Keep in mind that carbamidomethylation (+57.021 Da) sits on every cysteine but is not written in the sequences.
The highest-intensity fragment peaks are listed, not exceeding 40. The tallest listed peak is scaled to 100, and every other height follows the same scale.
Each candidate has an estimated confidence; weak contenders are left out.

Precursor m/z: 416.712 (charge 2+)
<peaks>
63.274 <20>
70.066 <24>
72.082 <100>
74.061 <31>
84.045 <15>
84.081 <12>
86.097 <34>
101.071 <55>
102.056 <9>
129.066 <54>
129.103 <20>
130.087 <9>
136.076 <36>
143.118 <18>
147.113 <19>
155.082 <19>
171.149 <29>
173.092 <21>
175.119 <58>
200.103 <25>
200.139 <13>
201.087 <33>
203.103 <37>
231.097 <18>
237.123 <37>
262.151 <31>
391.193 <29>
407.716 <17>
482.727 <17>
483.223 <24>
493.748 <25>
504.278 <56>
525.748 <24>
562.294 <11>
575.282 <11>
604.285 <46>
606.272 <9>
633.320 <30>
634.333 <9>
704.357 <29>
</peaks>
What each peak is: y1 at 175.119, y2 at 262.151, y3 at 391.193, y4 at 504.278, y5 at 633.320, y6 at 704.357, b2 at 129.066, b3 at 200.103, a2 at 101.071, E-H2O immonium at 84.045, L/I immonium at 86.097, E immonium at 102.056
Leading candidate: GAAEIESR, 99%
Mods: none
Calculated monoisotopic mass: 831.4086 Da
Matched intensity: 38%
Cleavages seen: 6 of 7
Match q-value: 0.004
Order not fixed by the main ion series: G1-A2

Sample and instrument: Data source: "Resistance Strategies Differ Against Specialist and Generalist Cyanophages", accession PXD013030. Sample details: organism: Synechococcus; treatment: cyanophage infection. Digest: trypsin. Acquired on Q Exactive with HCD.